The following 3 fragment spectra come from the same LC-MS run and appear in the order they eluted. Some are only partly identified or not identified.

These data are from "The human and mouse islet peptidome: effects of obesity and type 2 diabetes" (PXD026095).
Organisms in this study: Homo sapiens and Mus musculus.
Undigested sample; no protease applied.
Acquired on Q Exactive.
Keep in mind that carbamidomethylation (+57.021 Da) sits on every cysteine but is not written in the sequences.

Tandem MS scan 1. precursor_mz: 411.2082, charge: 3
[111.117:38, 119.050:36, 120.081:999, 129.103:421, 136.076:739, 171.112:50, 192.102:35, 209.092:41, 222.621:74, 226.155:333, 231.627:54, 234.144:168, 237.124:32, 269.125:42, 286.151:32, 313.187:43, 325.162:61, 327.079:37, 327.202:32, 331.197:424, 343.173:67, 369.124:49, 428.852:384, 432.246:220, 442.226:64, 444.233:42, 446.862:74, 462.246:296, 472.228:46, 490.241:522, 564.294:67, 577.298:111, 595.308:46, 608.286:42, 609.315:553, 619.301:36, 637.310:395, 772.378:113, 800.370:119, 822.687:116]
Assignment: ERGFFYTPKS, high, 99%
Bonds covered: 7 of 9; Measured neutral mass: 1230.603 Da
Fragment assignments:
[111.117:38 ?, 119.050:36 ?, 120.081:999 F immonium, 129.103:421 ?, 136.076:739 Y immonium, 171.112:50 ?, 192.102:35 ?, 209.092:41 ?, 222.621:74 ?, 226.155:333 internal PK, 231.627:54 ?, 234.144:168 y2, 237.124:32 ?, 269.125:42 b2-17, 286.151:32 b2, 313.187:43 y3-18, 325.162:61 b3-18, 327.079:37 ?, 327.202:32 internal TPK, 331.197:424 y3, 343.173:67 b3, 369.124:49 ?, 428.852:384 ?, 432.246:220 y4, 442.226:64 ?, 444.233:42 ?, 446.862:74 ?, 462.246:296 a4, 472.228:46 b4-18, 490.241:522 b4, 564.294:67 ?, 577.298:111 y5-18, 595.308:46 y5, 608.286:42 ?, 609.315:553 a5, 619.301:36 b5-18, 637.310:395 b5, 772.378:113 a6, 800.370:119 b6, 822.687:116 ?]

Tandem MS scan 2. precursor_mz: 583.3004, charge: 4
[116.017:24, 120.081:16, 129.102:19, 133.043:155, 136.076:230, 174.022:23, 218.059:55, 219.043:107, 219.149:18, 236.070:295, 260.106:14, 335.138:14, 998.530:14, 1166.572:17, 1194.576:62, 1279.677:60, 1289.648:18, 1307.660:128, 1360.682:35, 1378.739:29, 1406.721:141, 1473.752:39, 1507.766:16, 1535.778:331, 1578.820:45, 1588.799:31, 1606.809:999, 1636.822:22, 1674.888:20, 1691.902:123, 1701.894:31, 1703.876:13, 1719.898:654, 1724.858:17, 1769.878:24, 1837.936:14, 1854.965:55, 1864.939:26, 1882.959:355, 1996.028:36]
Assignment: FVKQHLCGSHLVEALYLVCG, high, 99%
Bonds covered: 10 of 19; Measured neutral mass: 2329.172 Da
Fragment assignments:
[116.017:24 ?, 120.081:16 F immonium, 129.102:19 ?, 133.043:155 C(cam) immonium, 136.076:230 Y immonium, 174.022:23 ?, 218.059:55 y2-18, 219.043:107 ?, 219.149:18 a2, 236.070:295 y2, 260.106:14 internal VC, 335.138:14 y3, 998.530:14 b17^2, 1166.572:17 ?, 1194.576:62 b10, 1279.677:60 ?, 1289.648:18 b11-18, 1307.660:128 b11, 1360.682:35 y12, 1378.739:29 a12, 1406.721:141 b12, 1473.752:39 ?, 1507.766:16 ?, 1535.778:331 b13, 1578.820:45 a14, 1588.799:31 b14-18, 1606.809:999 b14, 1636.822:22 ?, 1674.888:20 ?, 1691.902:123 a15, 1701.894:31 b15-18, 1703.876:13 ?, 1719.898:654 b15, 1724.858:17 ?, 1769.878:24 ?, 1837.936:14 ?, 1854.965:55 a16, 1864.939:26 b16-18, 1882.959:355 b16, 1996.028:36 b17]

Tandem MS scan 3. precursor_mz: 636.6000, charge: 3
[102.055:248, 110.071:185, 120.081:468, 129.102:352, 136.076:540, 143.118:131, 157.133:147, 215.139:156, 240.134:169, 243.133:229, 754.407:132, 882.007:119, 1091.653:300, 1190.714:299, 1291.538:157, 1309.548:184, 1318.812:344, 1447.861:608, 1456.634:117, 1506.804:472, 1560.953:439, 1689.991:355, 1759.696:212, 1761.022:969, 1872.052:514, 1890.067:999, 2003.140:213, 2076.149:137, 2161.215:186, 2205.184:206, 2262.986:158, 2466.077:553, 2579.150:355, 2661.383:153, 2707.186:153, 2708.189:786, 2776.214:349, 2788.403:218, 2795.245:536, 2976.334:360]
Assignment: unassigned
Measured neutral mass: 1906.778 Da